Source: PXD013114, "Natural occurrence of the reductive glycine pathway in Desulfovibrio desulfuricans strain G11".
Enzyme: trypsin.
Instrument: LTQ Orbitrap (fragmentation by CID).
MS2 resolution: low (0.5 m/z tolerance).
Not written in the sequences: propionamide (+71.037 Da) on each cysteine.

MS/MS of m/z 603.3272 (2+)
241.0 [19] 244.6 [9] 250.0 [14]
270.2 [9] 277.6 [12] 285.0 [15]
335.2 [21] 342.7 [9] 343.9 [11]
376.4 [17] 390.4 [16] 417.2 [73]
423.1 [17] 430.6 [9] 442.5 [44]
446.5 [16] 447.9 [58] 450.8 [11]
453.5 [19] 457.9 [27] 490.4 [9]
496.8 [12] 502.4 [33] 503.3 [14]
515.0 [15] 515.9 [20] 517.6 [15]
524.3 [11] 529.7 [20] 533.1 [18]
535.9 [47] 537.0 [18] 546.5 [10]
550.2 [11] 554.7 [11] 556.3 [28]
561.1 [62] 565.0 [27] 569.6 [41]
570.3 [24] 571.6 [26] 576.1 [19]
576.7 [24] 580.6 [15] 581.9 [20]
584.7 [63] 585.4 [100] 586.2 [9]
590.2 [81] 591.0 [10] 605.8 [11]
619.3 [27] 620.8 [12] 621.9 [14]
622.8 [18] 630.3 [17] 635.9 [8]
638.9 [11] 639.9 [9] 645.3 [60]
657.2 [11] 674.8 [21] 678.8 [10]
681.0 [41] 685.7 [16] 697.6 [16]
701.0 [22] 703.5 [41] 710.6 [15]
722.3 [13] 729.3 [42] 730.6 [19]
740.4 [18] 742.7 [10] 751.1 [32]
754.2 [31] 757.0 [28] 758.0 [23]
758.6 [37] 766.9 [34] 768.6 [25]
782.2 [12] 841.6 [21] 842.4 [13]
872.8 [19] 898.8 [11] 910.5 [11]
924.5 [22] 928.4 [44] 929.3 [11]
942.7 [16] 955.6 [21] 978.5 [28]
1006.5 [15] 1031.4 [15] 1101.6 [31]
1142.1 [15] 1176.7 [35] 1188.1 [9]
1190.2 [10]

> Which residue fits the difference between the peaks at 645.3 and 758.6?
Here the gap is 113.3, a match for leucine or isoleucine (L/I) with its residue mass of 113.1.

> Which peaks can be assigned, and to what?
y3 +ELR (417.2), y5 +ID (645.3), y6 +L (758.6), y8 +GL (928.4), b3 +NYG (335.2), b4 +L (447.9), b5 +L (561.1), b9 (1031.4), a2 (250.0), y8 13C (929.3)

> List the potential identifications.
NYGLLIDELR, probability 99%

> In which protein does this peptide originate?
Thiol peroxidase (tpx, A0ABQ0E8R4), residues 117 to 126.

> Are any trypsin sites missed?
None.

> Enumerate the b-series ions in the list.
b3, b4, b5 and b9.

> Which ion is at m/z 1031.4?
Ion: b9. m/z: 1031.4. Corresponds to the first 9 residues (NYGLLIDEL), charge 1+.